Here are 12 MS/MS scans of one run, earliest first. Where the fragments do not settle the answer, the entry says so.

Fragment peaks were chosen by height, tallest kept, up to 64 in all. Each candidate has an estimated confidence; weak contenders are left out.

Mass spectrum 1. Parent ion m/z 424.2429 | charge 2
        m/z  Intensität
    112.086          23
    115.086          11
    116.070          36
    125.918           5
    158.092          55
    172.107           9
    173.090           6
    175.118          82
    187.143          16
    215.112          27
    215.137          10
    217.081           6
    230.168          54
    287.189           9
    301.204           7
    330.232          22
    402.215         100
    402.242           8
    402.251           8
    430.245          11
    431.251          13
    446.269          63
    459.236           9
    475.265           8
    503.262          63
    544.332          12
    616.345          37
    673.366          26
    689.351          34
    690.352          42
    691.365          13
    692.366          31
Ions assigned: none
Putative peptide: unassigned

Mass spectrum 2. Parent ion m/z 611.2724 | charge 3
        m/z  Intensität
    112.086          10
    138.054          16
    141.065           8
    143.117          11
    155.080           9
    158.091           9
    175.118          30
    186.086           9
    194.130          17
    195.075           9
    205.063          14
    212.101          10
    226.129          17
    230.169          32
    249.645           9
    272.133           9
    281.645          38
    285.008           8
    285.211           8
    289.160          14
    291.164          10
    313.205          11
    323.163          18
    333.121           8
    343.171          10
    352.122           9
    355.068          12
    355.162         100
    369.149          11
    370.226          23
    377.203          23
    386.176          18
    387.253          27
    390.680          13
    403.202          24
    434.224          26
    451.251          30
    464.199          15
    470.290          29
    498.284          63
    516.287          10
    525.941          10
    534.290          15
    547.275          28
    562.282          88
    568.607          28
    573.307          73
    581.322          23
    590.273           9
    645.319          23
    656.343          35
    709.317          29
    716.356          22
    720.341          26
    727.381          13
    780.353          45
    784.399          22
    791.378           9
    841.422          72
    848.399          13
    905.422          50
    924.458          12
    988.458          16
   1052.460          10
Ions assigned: none
Putative peptide: unassigned

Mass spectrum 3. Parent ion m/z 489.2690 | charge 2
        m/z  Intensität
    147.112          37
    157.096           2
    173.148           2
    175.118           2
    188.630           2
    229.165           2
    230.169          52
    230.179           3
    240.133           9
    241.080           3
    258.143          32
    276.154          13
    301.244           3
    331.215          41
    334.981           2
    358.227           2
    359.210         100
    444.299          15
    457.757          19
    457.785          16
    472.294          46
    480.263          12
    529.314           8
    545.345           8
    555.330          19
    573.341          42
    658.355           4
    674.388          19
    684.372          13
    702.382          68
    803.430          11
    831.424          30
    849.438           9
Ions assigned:
y1: 175.118
y2: 331.215
y3: 444.299
y4: 545.345
parent-H2O²⁺: 480.263
Putative peptide: [Acetyl]-M[Oxidation]SRTLRR [45%]

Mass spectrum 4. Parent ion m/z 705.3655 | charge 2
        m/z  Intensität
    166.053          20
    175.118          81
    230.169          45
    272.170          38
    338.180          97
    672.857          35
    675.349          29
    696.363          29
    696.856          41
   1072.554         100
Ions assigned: none
Putative peptide: unknown

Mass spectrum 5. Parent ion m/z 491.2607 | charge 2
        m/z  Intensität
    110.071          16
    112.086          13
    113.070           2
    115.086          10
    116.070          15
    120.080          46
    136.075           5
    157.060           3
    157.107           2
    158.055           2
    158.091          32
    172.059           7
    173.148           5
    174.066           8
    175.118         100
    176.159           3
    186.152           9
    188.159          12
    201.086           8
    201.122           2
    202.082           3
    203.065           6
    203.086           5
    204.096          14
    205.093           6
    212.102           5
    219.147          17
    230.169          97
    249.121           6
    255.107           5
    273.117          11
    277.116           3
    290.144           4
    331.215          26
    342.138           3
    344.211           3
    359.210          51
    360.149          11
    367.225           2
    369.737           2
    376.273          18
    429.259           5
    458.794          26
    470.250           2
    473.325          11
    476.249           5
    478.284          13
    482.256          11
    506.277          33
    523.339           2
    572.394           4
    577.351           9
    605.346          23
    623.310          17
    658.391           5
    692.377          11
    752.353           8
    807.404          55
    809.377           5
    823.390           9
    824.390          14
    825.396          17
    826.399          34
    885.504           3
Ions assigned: none
Putative peptide: unassigned

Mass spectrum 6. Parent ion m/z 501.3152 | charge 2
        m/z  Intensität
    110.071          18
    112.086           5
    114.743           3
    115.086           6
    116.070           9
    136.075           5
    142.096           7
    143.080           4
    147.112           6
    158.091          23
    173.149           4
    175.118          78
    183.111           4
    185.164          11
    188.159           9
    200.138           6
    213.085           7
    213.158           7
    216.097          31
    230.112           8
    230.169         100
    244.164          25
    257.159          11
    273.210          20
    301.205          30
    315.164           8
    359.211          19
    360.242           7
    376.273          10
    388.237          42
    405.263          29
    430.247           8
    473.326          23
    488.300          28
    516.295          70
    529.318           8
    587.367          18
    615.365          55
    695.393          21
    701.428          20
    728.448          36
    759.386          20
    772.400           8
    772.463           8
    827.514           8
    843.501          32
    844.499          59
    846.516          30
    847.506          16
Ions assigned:
y1: 175.118
y6: 701.428
b1: 301.205
b2: 388.237
b3: 516.295
b4: 615.365
b5: 728.448
b6: 827.514
y1-NH3: 158.091
y2-NH3: 257.159
a1: 273.210
a2: 360.242
a3: 488.300
a4: 587.367
internal VL-CO: 185.164
internal VL: 213.158
internal SQ: 216.097
internal SQV: 315.164
Imm-R-NH3: 112.086
cleaved tag: 230.169
Putative peptide: [TMT6plex]-ASQVLVR [85%]
Molecular formula: C41[13C]4H81N12[15N]O12
Share of listed intensity explained: 60%
Backbone bonds with an ion: 6 of 6
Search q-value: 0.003

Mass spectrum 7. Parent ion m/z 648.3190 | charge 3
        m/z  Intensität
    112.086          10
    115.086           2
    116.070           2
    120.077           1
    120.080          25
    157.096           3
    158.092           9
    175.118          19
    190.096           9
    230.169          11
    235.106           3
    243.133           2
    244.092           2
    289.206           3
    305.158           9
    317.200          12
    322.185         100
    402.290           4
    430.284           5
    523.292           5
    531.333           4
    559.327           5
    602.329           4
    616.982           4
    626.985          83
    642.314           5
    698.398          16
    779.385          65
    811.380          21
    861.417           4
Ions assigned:
y1: 175.118
y2: 322.185
b1: 317.200
b2: 430.284
b3: 559.327
b14²⁺: 811.380
y1-NH3: 158.092
y2-NH3: 305.158
b4-NH3: 698.398
a1: 289.206
a2: 402.290
a3: 531.333
parent-CH4SO³⁺: 626.985
parent-H2O³⁺: 642.314
internal LE: 243.133
internal AGD: 244.092
Imm-R-NH3: 112.086
Imm-F: 120.080
cleaved tag: 230.169
Putative peptide: [TMT6plex]-SLERPSSSASM[Oxidation]AGDFR [75%]

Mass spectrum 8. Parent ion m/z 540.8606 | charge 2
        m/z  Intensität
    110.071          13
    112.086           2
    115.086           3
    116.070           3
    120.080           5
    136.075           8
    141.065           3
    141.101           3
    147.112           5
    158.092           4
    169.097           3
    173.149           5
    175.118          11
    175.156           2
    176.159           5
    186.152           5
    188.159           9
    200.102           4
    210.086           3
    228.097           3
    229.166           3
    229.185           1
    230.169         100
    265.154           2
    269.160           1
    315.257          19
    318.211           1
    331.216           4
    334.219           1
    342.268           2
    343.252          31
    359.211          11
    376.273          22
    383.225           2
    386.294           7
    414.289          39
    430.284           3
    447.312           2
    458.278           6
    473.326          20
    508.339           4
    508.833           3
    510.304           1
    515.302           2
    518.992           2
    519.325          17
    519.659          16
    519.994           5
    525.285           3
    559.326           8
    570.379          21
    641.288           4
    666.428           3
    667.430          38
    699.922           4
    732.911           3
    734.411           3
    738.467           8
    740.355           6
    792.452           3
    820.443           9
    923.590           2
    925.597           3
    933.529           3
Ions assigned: none
Putative peptide: no reliable match

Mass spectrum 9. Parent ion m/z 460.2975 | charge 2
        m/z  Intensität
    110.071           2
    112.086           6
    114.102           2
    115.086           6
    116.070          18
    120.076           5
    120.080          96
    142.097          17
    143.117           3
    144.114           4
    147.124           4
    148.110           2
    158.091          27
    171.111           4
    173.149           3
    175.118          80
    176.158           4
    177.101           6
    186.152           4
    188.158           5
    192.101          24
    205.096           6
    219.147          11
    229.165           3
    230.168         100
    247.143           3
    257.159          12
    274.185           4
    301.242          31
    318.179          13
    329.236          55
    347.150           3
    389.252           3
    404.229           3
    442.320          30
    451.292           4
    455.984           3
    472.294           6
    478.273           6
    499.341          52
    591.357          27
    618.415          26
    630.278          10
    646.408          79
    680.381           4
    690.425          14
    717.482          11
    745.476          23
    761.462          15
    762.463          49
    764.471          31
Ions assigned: none
Putative peptide: unassigned

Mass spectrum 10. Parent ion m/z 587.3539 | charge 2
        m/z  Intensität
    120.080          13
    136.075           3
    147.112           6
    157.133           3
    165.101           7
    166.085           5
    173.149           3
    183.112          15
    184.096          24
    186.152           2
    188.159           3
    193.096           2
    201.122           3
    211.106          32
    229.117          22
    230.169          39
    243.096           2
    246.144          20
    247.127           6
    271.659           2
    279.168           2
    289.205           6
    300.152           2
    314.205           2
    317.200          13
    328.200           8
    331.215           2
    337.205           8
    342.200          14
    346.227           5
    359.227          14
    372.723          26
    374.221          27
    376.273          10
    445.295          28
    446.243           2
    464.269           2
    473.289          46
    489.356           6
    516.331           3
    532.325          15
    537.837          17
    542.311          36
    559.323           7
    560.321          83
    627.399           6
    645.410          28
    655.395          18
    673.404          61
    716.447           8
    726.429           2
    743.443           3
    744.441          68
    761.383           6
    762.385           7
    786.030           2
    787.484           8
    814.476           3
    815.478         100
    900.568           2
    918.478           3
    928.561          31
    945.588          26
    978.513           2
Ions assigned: none
Putative peptide: no reliable match

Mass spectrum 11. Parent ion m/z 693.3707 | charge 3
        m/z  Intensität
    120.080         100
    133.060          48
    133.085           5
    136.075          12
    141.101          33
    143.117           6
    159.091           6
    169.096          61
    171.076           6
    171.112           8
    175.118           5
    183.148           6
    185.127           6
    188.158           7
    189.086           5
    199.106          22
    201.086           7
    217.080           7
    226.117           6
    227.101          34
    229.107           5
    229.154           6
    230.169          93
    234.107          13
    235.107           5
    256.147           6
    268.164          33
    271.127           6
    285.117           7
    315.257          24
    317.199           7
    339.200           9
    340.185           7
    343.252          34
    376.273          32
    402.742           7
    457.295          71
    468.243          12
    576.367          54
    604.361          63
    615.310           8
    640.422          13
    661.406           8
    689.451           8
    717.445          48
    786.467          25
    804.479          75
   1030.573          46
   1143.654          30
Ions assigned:
y1: 376.273
b1: 343.252
b2: 457.295
b3: 604.361
b4: 717.445
y7-NH3²⁺: 615.310
a1: 315.257
a3: 576.367
a4: 689.451
Imm-F: 120.080
Imm-W: 159.091
cleaved tag: 230.169
Putative peptide: [TMT6plex]-LNFIDWHRMEMK[TMT6plex] [55%]

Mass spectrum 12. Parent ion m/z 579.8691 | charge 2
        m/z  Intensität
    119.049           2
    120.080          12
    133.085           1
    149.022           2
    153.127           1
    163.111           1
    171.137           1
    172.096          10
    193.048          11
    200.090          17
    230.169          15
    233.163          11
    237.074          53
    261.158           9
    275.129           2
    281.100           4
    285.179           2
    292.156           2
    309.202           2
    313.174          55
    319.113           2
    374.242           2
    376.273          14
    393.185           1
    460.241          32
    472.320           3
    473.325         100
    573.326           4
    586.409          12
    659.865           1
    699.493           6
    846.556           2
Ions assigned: none
Putative peptide: none found

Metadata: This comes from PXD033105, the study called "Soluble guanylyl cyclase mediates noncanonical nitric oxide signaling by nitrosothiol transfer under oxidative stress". The study's record names Mus musculus and Rattus norvegicus. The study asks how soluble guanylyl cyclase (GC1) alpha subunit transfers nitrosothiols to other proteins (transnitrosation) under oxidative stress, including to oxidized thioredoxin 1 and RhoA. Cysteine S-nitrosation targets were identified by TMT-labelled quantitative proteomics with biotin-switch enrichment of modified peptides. The digesting enzyme was trypsin. Recorded on Q Exactive HF.